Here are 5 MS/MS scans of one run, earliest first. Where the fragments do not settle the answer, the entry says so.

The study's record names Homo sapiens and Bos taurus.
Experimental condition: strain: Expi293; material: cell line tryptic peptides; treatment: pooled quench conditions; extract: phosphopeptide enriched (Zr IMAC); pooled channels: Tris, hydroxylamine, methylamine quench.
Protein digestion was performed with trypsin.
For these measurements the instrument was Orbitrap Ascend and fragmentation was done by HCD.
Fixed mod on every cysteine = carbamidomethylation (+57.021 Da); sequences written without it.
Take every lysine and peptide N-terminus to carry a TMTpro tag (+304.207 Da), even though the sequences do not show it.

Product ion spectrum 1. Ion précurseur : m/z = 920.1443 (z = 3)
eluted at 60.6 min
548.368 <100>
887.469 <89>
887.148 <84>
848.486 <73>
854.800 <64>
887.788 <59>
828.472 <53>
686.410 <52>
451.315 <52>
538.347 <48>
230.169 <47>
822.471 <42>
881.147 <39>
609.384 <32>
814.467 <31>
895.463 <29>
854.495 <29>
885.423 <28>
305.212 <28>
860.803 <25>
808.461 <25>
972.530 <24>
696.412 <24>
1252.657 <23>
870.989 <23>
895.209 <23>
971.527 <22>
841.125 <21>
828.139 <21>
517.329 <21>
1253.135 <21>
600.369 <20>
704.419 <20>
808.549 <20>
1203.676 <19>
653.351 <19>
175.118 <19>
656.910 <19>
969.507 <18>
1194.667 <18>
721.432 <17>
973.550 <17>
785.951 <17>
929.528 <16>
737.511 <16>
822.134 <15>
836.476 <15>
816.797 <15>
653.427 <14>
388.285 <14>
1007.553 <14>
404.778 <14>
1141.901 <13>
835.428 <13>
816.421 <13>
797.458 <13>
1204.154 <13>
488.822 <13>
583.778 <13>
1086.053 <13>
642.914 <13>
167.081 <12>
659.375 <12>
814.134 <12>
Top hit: KAPAGPS(+79.97)LEETSVSS(+79.97)PK as its M+1 isotope - fair; alternatively KAPAGPS(+79.97)LEETSVS(+79.97)SPK as its M+1 isotope - speculative
Too few site-determining ions to place the modification firmly.
Protein: HEAT repeat-containing protein 6 (HEATR6, Q6AI08); Position in protein: 629-645; Neutral mass: 2757.411 Da (M+1 peak)
Marked peaks, assuming the first:
548.368 <100> (y2+)
887.469 <89> (?)
887.148 <84> (prec-H3PO4+++)
848.486 <73> (?)
854.800 <64> (?)
887.788 <59> (?)
828.472 <53> (?)
686.410 <52> (?)
451.315 <52> (y1+)
538.347 <48> (?)
230.169 <47> (?)
822.471 <42> (?)
881.147 <39> (?)
609.384 <32> (?)
814.467 <31> (?)
895.463 <29> (?)
854.495 <29> (?)
885.423 <28> (?)
305.212 <28> (intact tag)
860.803 <25> (?)
808.461 <25> (?)
972.530 <24> (?)
696.412 <24> (?)
1252.657 <23> (?)
870.989 <23> (?)
895.209 <23> (?)
971.527 <22> (?)
841.125 <21> (?)
828.139 <21> (?)
517.329 <21> (b5++)
1253.135 <21> (?)
600.369 <20> (b7-H3PO4++)
704.419 <20> (y4-H3PO4+)
808.549 <20> (b2+)
1203.676 <19> (?)
653.351 <19> (?)
175.118 <19> (?)
656.910 <19> (b8-H3PO4++)
969.507 <18> (b13-H2O++)
1194.667 <18> (?)
721.432 <17> (b9-H3PO4++)
973.550 <17> (?)
785.951 <17> (b10-H3PO4++)
929.528 <16> (b13-H3PO4++)
737.511 <16> (b1+)
822.134 <15> (?)
836.476 <15> (b11-H3PO4++)
816.797 <15> (?)
653.427 <14> (?)
388.285 <14> (?)
1007.553 <14> (?)
404.778 <14> (b2++)
1141.901 <13> (?)
835.428 <13> (?)
816.421 <13> (?)
797.458 <13> (?)
1204.154 <13> (?)
488.822 <13> (b4++)
583.778 <13> (?)
1086.053 <13> (?)
642.914 <13> (?)
167.081 <12> (?)
659.375 <12> (?)
814.134 <12> (?)

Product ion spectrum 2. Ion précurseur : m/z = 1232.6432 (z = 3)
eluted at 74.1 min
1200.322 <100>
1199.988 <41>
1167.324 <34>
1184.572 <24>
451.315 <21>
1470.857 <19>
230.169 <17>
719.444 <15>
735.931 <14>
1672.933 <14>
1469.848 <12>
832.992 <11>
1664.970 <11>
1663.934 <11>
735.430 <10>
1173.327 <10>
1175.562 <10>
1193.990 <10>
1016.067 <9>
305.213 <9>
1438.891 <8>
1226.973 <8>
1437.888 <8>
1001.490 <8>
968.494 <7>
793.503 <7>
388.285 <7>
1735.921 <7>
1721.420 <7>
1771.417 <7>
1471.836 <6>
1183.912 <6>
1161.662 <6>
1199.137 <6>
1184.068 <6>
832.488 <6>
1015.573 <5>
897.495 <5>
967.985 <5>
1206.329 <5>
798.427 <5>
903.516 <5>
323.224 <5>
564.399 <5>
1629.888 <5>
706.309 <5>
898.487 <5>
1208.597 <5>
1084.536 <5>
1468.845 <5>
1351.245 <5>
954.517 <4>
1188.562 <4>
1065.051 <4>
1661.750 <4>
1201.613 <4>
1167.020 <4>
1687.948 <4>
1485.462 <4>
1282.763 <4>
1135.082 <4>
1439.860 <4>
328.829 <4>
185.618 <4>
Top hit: TSSAFVGKT(+79.97)PEAS(+79.97)PEPKDQTLK as its M+1 isotope - good
Explained intensity: 27%; Protein: 26S proteasome non-ATPase regulatory subunit 1 (PSMD1, Q99460); Position in protein: 303-324; Neutral mass: 3694.908 Da (M+1 peak)
Marked peaks:
1200.322 <100> (?)
1199.988 <41> (?)
1167.324 <34> (?)
1184.572 <24> (?)
451.315 <21> (y1+)
1470.857 <19> (b9-H3PO4+ 13C)
230.169 <17> (?)
719.444 <15> (y7++)
735.931 <14> (b9-H3PO4++ 13C)
1672.933 <14> (?)
1469.848 <12> (b9-H3PO4+)
832.992 <11> (y9++ 13C)
1664.970 <11> (?)
1663.934 <11> (?)
735.430 <10> (b9-H3PO4++)
1173.327 <10> (?)
1175.562 <10> (?)
1193.990 <10> (?)
1016.067 <9> (y13-H3PO4++ 13C)
305.213 <9> (intact tag)
1438.891 <8> (y7+ 13C)
1226.973 <8> (?)
1437.888 <8> (y7+)
1001.490 <8> (?)
968.494 <7> (?)
793.503 <7> (y4+)
388.285 <7> (?)
1735.921 <7> (?)
1721.420 <7> (?)
1771.417 <7> (?)
1471.836 <6> (?)
1183.912 <6> (?)
1161.662 <6> (?)
1199.137 <6> (?)
1184.068 <6> (?)
832.488 <6> (y9++)
1015.573 <5> (y13-H3PO4++)
897.495 <5> (b6+)
967.985 <5> (?)
1206.329 <5> (?)
798.427 <5> (b5+)
903.516 <5> (?)
323.224 <5> (?)
564.399 <5> (y2+)
1629.888 <5> (?)
706.309 <5> (?)
898.487 <5> (?)
1208.597 <5> (?)
1084.536 <5> (?)
1468.845 <5> (?)
1351.245 <5> (?)
954.517 <4> (b7+)
1188.562 <4> (?)
1065.051 <4> (?)
1661.750 <4> (?)
1201.613 <4> (?)
1167.020 <4> (?)
1687.948 <4> (?)
1485.462 <4> (?)
1282.763 <4> (?)
1135.082 <4> (?)
1439.860 <4> (?)
328.829 <4> (?)
185.618 <4> (?)

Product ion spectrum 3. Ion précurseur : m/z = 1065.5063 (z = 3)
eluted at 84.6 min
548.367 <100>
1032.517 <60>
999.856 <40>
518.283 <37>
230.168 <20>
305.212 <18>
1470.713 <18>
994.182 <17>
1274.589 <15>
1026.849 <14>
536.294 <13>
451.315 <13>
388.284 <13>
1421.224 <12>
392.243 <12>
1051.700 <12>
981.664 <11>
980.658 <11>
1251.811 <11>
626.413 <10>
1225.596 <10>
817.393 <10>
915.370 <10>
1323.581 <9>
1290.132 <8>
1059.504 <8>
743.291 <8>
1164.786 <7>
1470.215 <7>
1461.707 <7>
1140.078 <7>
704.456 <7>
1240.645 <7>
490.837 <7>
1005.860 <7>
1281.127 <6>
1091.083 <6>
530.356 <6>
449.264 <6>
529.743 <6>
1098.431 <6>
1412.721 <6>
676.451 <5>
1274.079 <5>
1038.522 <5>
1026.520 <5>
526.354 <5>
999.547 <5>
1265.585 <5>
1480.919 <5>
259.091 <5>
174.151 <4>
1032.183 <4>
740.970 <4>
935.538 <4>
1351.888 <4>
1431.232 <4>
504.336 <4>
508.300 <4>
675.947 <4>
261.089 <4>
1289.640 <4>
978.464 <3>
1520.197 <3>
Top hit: SGSPS(+79.97)DNS(+79.97)GAEEMEVSLAKPK as its M+2 isotope - fair; alternatively SGS(+79.97)PSDNS(+79.97)GAEEMEVSLAKPK as its M+2 isotope - speculative; alternatively SGSPS(+79.97)DN(+0.98)S(+79.97)GAEEMEVSLAKPK as its M+1 isotope - speculative
Protein: RAC-alpha serine/threonine-protein kinase (AKT1, P31749); Position in protein: 122-142; Neutral mass: 3193.497 Da (M+2 peak)
Marked peaks, assuming the first:
548.367 <100> (y2+)
1032.517 <60> (prec-H3PO4+++ 13C)
999.856 <40> (?)
518.283 <37> (b3-H2O+)
230.168 <20> (?)
305.212 <18> (intact tag)
1470.713 <18> (?)
994.182 <17> (?)
1274.589 <15> (b19-H3PO4++ 13C)
1026.849 <14> (?)
536.294 <13> (b3+)
451.315 <13> (y1+)
388.284 <13> (?)
1421.224 <12> (?)
392.243 <12> (b1+)
1051.700 <12> (y4+)
981.664 <11> (y3+ 13C)
980.658 <11> (y3+)
1251.811 <11> (y6+)
626.413 <10> (y6++)
1225.596 <10> (?)
817.393 <10> (b6-H3PO4+)
915.370 <10> (b6+)
1323.581 <9> (?)
1290.132 <8> (?)
1059.504 <8> (?)
743.291 <8> (?)
1164.786 <7> (y5+)
1470.215 <7> (?)
1461.707 <7> (?)
1140.078 <7> (?)
704.456 <7> (internal SLAK)
1240.645 <7> (?)
490.837 <7> (y3++)
1005.860 <7> (?)
1281.127 <6> (?)
1091.083 <6> (?)
530.356 <6> (y2-H2O+)
449.264 <6> (b2+)
529.743 <6> (?)
1098.431 <6> (b8-H3PO4+)
1412.721 <6> (?)
676.451 <5> (y7++ 13C)
1274.079 <5> (b19-H3PO4++)
1038.522 <5> (?)
1026.520 <5> (?)
526.354 <5> (y4++)
999.547 <5> (?)
1265.585 <5> (?)
1480.919 <5> (?)
259.091 <5> (internal EE)
174.151 <4> (?)
1032.183 <4> (prec-H3PO4+++)
740.970 <4> (?)
935.538 <4> (?)
1351.888 <4> (?)
1431.232 <4> (?)
504.336 <4> (?)
508.300 <4> (a3+)
675.947 <4> (y7++)
261.089 <4> (internal EM)
1289.640 <4> (?)
978.464 <3> (?)
1520.197 <3> (?)

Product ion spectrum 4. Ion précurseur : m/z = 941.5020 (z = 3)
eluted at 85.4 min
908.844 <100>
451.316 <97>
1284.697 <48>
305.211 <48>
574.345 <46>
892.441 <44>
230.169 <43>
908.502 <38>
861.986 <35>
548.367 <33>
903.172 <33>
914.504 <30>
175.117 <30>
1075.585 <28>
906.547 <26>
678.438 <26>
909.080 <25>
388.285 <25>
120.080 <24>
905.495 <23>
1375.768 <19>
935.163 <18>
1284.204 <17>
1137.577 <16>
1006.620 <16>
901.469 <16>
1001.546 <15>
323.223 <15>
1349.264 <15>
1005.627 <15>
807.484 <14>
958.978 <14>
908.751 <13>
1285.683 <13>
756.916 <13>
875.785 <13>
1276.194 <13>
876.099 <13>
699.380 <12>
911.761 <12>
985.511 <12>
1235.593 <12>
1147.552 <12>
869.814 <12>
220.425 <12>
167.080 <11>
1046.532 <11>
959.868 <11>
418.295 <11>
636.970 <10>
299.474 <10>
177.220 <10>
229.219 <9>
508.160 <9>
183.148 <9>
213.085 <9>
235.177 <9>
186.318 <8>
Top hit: TVS(+79.97)PGSVSPIHGQGQVVENLK as its M+1 isotope - good
Explained intensity: 43%; Protein: Intersectin-2 (ITSN2, Q9NZM3); Position in protein: 882-902; Neutral mass: 2821.484 Da (M+1 peak)
Marked peaks:
908.844 <100> (prec-H3PO4+++ 13C)
451.316 <97> (y1+)
1284.697 <48> (?)
305.211 <48> (intact tag)
574.345 <46> (b3-H3PO4+)
892.441 <44> (?)
230.169 <43> (?)
908.502 <38> (prec-H3PO4+++)
861.986 <35> (y13++)
548.367 <33> (?)
903.172 <33> (?)
914.504 <30> (?)
175.117 <30> (?)
1075.585 <28> (y18++)
906.547 <26> (y5+)
678.438 <26> (y3+)
909.080 <25> (?)
388.285 <25> (?)
120.080 <24> (?)
905.495 <23> (y14++)
1375.768 <19> (y10+)
935.163 <18> (prec-H2O+++)
1284.204 <17> (?)
1137.577 <16> (?)
1006.620 <16> (?)
901.469 <16> (?)
1001.546 <15> (b8-H3PO4+)
323.223 <15> (?)
1349.264 <15> (?)
1005.627 <15> (?)
807.484 <14> (y4+)
958.978 <14> (?)
908.751 <13> (?)
1285.683 <13> (?)
756.916 <13> (y11++)
875.785 <13> (?)
1276.194 <13> (?)
876.099 <13> (?)
699.380 <12> (?)
911.761 <12> (?)
985.511 <12> (?)
1235.593 <12> (?)
1147.552 <12> (?)
869.814 <12> (?)
220.425 <12> (?)
167.080 <11> (?)
1046.532 <11> (?)
959.868 <11> (?)
418.295 <11> (?)
636.970 <10> (?)
299.474 <10> (?)
177.220 <10> (?)
229.219 <9> (?)
508.160 <9> (?)
183.148 <9> (?)
213.085 <9> (?)
235.177 <9> (?)
186.318 <8> (?)

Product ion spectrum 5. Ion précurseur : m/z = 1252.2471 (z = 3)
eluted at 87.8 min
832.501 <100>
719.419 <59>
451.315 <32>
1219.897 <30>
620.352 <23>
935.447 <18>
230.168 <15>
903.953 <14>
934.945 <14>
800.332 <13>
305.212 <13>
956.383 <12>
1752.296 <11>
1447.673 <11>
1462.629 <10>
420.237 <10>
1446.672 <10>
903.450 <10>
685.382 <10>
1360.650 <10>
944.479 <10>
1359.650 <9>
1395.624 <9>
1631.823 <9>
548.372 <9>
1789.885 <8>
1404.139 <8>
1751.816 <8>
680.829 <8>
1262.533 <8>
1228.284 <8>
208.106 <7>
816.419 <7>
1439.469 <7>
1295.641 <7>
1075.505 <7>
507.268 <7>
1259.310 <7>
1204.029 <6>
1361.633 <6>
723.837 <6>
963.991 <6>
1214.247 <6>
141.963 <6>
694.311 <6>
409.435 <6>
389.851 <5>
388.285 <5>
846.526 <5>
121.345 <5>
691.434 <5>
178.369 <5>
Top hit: DSLVLPPTQSSSDSS(+79.97)PPEVSGPSSSQMSM(+15.99)K as its M+1 isotope - fair; alternatively DSLVLPPTQSSSDS(+79.97)SPPEVSGPSSSQMSM(+15.99)K as its M+1 isotope - speculative
Too few site-determining ions to place the modification firmly.
Neutral mass: 3753.719 Da (M+1 peak)
Marked peaks, assuming the first:
832.501 <100> (b5+)
719.419 <59> (b4+)
451.315 <32> (y1+)
1219.897 <30> (?)
620.352 <23> (b3+)
935.447 <18> (y15++ 13C)
230.168 <15> (?)
903.953 <14> (?)
934.945 <14> (y15++)
800.332 <13> (?)
305.212 <13> (intact tag)
956.383 <12> (?)
1752.296 <11> (?)
1447.673 <11> (y11+ 13C)
1462.629 <10> (?)
420.237 <10> (b1+)
1446.672 <10> (y11+)
903.450 <10> (?)
685.382 <10> (y3+)
1360.650 <10> (y10+ 13C)
944.479 <10> (y5+)
1359.650 <9> (y10+)
1395.624 <9> (?)
1631.823 <9> (b13+)
548.372 <9> (?)
1789.885 <8> (?)
1404.139 <8> (?)
1751.816 <8> (?)
680.829 <8> (?)
1262.533 <8> (?)
1228.284 <8> (?)
208.106 <7> (?)
816.419 <7> (y4+)
1439.469 <7> (?)
1295.641 <7> (y10-CH4SO+)
1075.505 <7> (?)
507.268 <7> (b2+)
1259.310 <7> (?)
1204.029 <6> (?)
1361.633 <6> (?)
723.837 <6> (y11++)
963.991 <6> (?)
1214.247 <6> (?)
141.963 <6> (?)
694.311 <6> (?)
409.435 <6> (?)
389.851 <5> (?)
388.285 <5> (?)
846.526 <5> (?)
121.345 <5> (?)
691.434 <5> (?)
178.369 <5> (?)